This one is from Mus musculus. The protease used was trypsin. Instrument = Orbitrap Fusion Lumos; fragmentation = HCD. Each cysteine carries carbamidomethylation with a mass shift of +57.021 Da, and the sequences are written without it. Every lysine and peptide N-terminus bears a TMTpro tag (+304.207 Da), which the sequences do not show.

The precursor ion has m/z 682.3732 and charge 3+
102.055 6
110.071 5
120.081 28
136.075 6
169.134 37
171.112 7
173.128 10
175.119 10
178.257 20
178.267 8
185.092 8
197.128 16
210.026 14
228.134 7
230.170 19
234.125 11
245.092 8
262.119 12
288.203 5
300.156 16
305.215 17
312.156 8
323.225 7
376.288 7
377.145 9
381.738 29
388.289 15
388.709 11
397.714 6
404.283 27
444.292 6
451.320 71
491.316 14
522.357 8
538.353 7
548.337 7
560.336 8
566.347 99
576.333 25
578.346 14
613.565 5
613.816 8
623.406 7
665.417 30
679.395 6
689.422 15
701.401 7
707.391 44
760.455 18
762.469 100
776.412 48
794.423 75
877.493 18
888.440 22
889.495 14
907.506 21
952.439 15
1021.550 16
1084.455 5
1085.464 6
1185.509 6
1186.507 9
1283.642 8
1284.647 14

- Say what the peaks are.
  451.320 y1 +K; 566.347 y2 +D; 665.417 y3 +V; 762.469 y4 +P; 381.738 y4²⁺; 877.493 y5 +D; 404.283 b1 +V; 491.316 b2 +S; 578.346 b3 +S; 707.391 b4 +E; 794.423 b5 +S; 907.506 b6 +I; 1021.550 b7 +N; 1283.642 b9 +FD; 548.337 y2-H2O; 560.336 b3-H2O; 776.412 b5-H2O; 889.495 b6-H2O; 376.288 a1; 679.395 a4; 169.134 internal PV-CO; 197.128 internal PV; 228.134 internal IN; 234.125 internal NF-CO; 262.119 internal NF; 312.156 internal DPV; 377.145 internal NFD; 102.055 imm E; 120.081 imm F; 305.215 cleaved tag

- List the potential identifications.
    VSSESINFDPVDK | secure